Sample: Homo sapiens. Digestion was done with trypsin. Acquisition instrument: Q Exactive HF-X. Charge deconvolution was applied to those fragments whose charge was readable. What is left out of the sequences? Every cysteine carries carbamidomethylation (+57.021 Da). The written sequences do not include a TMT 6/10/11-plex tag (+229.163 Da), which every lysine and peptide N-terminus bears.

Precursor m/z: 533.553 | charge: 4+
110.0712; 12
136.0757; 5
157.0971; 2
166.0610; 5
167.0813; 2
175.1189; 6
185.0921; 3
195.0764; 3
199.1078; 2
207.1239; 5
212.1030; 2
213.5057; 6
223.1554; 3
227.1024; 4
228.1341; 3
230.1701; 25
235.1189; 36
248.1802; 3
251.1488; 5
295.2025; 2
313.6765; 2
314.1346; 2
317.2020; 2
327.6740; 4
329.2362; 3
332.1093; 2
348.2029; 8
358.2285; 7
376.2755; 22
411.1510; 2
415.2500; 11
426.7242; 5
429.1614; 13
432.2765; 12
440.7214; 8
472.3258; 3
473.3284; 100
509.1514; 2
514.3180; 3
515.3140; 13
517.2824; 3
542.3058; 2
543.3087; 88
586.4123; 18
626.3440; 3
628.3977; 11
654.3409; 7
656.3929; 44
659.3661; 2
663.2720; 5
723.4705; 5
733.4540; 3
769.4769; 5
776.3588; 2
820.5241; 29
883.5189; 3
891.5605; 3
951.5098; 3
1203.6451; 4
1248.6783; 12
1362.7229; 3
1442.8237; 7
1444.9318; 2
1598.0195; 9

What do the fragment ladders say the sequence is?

Precursor: m/z 533.553; charge: 4+; neutral mass: 2130.183 Da.

We read the y series from the C-terminus, starting from water plus a proton (19.018):
y1 376.2755: +357.2577 = K(+229.16)
y2 473.3284: +97.0529 = P
y3 586.4123: +113.0839 = L/I
y4 723.4705: +137.0582 = H
y5 820.5241: +97.0536 = P
y? 1248.6783: +428.1542 = unidentified residues
y? 1362.7229: +114.0446 = N
MH+ exceeds the last y ion by 768.47, corresponding to unidentified residues

Beginning at a proton (1.007), read the b ions from the N-terminus:
b1 358.2285: +357.2212 = Q with the terminal +229.16
b2 415.2500: +57.0215 = G
b3 543.3087: +128.0587 = Q
b4 656.3929: +113.0842 = L/I
b5 769.4769: +113.0840 = L/I
b6 883.5189: +114.0420 = N

Combined: QGQLLN{428.1542}PHLPK. These steps give only the mass of each gap. Each L may be isoleucine.

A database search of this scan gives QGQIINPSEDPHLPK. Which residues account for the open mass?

428.1542 Da is PSED, whose residues add up to 428.154.
Its calculated mass is 2130.184 Da, and the precursor gives 2130.183.

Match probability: 99%
Fragment annotation: 110.07 immonium H; 157.10 int. PS-CO; 167.08 int. PS-H2O; 185.09 int. PS; 207.12 int. PH-CO; 212.10 int. NP; 223.16 int. HL-CO; 228.13 int. IN; 230.17 cleaved tag; 235.12 int. PH; 251.15 int. HL; 314.13 int. PSE; 332.11 int. SED; 348.20 int. PHL; 358.23 b1; 376.28 y1; 415.25 b2; 429.16 int. PSED; 473.33 y2; 515.31 a3; 543.31 b3; 586.41 y3; 628.40 a4; 656.39 b4; 663.27 int. PSEDPH; 723.47 y4; 769.48 b5; 820.52 y5; 883.52 b6; 1248.68 y9; 1362.72 y10